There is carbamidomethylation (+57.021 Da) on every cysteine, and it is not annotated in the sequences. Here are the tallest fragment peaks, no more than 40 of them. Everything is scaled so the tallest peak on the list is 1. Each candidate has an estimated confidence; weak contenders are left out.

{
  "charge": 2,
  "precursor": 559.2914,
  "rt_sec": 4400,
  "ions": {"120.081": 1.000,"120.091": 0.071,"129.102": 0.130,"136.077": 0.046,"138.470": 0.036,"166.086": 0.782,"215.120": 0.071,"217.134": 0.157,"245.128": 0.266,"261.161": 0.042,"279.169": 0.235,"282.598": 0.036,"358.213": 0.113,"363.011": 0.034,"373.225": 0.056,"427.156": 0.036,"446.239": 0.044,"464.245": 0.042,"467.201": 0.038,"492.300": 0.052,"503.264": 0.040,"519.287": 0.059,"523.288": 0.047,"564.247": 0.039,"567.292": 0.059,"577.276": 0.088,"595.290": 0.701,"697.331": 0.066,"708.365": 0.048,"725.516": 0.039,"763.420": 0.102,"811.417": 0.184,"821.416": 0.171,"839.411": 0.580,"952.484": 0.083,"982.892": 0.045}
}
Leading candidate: KFSTMPFLF - 98%
Modified residues: none
Intensity explained: 78%
Measured neutral mass: 1116.568 Da
Peptide ends: one end was not made by the enzyme
Ions assigned: immonium F at 120.081 | y1 at 166.086 | int(PF-CO) at 217.134 | int(PF) at 245.128 | y2-H2O at 261.161 | y2 at 279.169 | int(PFL) at 358.213 | b4-H2O at 446.239 | b4 at 464.245 | y4 at 523.288 | a5 at 567.292 | b5-H2O at 577.276 | b5 at 595.290 | a7 at 811.417 | b7 at 839.411 | b8 at 952.484

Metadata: The sample was obtained from Homo sapiens. Sample conditions: material: laser-microdissected glomeruli (FFPE kidney biopsy). The digestion used trypsin.